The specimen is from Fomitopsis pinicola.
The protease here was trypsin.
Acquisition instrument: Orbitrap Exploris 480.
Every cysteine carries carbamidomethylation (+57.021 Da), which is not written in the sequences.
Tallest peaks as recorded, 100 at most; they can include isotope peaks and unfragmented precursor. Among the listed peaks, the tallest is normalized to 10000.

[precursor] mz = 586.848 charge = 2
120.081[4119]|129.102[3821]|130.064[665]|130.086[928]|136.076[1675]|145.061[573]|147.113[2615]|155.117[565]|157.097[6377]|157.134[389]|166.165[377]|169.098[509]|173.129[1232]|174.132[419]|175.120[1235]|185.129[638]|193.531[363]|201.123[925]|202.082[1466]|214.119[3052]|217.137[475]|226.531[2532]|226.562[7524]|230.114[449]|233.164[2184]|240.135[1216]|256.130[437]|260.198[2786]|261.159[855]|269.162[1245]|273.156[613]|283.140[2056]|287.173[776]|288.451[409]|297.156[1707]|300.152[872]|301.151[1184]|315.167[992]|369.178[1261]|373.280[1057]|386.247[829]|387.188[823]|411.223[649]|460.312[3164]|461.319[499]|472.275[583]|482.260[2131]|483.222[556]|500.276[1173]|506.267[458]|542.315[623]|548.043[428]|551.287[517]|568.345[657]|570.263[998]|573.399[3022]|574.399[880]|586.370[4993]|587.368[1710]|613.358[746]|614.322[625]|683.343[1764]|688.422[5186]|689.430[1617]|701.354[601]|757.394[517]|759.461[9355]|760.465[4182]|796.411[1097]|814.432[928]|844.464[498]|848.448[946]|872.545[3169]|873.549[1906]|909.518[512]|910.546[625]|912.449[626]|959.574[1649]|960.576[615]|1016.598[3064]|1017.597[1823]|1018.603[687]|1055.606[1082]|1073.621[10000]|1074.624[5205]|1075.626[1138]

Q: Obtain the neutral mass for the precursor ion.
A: Take the m/z, subtract 1.00728, multiply what remains by 2, and you get 1171.681 Da.

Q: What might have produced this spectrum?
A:
* VGGSLADISLIK [near certain, 99%]

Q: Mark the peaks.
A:
y1 147.113
y2 260.198
y3 373.280
y4 460.312
y5 573.399
y6 688.422
y7 759.461
y8 872.545
y9 959.574
y10 1016.598
y11 1073.621
b2 157.097
b3 214.119
b4 301.151
y1-NH3 130.086
y11-H2O 1055.606
b4-H2O 283.140
a2 129.102
a4 273.156
internal GS 145.061
internal LA-CO 157.134
internal SL-CO 173.129
internal LA 185.129
internal SL 201.123
internal GGS 202.082
internal GGSL 315.167
internal SLAD 387.188
internal SL-CO M+1 174.132
y4 M+1 461.319
y5 M+1 574.399
y6 M+1 689.430
y7 M+1 760.465
y8 M+1 873.549
y9 M+1 960.576
y10 M+1 1017.597
y10 M+2 1018.603
y11 M+1 1074.624
y11 M+2 1075.626

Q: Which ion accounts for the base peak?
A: It is y11 at m/z 1073.621: the last 11 residues (GGSLADISLIK), charge 1+.

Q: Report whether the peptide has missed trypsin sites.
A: Zero.

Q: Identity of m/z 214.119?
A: The ion b3 gives the peak at m/z 214.119; it corresponds to the first 3 residues (VGG), charge 1+.

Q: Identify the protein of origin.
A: T-complex protein 1 subunit epsilon (FOMPIDRAFT_1120404, S8FIX6, Fomitopsis schrenkii), residues 216 to 227.